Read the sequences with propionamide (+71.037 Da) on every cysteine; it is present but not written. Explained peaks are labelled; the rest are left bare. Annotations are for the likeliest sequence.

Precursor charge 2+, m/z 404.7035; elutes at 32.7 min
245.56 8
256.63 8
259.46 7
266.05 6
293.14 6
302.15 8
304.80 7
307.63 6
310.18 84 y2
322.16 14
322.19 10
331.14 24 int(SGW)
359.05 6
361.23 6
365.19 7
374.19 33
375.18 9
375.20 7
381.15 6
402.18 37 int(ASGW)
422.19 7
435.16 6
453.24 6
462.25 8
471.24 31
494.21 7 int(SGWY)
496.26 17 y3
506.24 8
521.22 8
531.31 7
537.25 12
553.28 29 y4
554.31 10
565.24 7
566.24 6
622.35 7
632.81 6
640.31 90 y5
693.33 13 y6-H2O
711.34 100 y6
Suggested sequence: PASGWYK
Confidence: 99%
Modifications: none | Calculated mass: 807.3915 Da | Precursor mass error: +1.1 ppm | Bond coverage: 5 of 6 | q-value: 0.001 | Taxon: Homo sapiens

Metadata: This sample is of Homo sapiens origin. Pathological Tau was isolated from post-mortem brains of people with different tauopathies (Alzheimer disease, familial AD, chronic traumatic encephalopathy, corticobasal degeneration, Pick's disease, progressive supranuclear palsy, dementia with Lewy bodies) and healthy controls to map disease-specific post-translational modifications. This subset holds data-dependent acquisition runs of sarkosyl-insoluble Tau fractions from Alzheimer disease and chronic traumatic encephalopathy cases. Conditions of this sample: material: cerebral cortex; clinical group: chronic traumatic encephalopathy; extract: sarkosyl-insoluble fraction. Cleaved with trypsin. The measurements were made on timsTOF Pro.